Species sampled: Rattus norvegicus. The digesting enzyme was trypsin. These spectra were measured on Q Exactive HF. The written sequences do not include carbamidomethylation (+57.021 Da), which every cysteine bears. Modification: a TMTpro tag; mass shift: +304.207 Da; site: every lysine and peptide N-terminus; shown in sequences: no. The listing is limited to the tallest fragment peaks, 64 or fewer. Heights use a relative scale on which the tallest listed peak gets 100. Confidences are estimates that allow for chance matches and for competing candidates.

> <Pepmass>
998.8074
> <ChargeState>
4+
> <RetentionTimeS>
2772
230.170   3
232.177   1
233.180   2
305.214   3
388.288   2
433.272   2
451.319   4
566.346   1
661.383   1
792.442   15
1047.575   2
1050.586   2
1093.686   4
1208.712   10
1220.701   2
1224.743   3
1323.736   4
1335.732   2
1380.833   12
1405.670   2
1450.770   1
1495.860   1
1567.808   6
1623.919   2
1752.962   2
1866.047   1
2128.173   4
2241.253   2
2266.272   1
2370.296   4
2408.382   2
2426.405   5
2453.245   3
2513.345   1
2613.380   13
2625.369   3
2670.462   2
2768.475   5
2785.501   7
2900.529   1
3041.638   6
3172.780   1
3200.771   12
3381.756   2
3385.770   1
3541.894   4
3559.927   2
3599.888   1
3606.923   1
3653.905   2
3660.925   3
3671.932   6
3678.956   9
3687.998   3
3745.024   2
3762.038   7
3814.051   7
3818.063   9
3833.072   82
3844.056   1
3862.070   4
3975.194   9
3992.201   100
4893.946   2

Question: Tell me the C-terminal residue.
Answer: That is lysine (K).

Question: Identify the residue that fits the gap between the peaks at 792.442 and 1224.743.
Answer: Subtraction gives 432.301, which matches the residue mass of lysine (K) with a TMTpro tag (432.302).

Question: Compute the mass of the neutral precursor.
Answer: 3991.200 Da, from (m/z − 1.00728) × 4.

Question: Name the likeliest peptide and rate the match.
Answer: QVEKNDEDQKIEQDGVKPEDK [99%]

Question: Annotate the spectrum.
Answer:
intact tag	305.214
b1	433.272
y1	451.319
y2	566.346
b3	661.383
y4	792.442
b4	1093.686
y5	1224.743
y15++	1335.732
y7	1380.833
y8	1495.860
y9	1623.919
y10	1752.962
y11	1866.047
y13-H2O	2408.382
y13	2426.405
y15	2670.462
b16	2768.475
y16	2785.501
a17	3172.780
b17	3200.771
b20	3541.894
y20	3559.927
prec	3992.201

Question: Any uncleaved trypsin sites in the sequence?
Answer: Missed cleavages: 2; C-terminal to K4 and K10.

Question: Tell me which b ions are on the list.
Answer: b1, b3, b4, b16, b17 and b20.

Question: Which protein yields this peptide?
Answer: Neuromodulin (Gap43, P07936), residues 10 to 30.

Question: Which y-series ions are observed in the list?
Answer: y1, y2, y4, y5, y7, y8, y9, y10, y11, y13, y15, y16 and y20.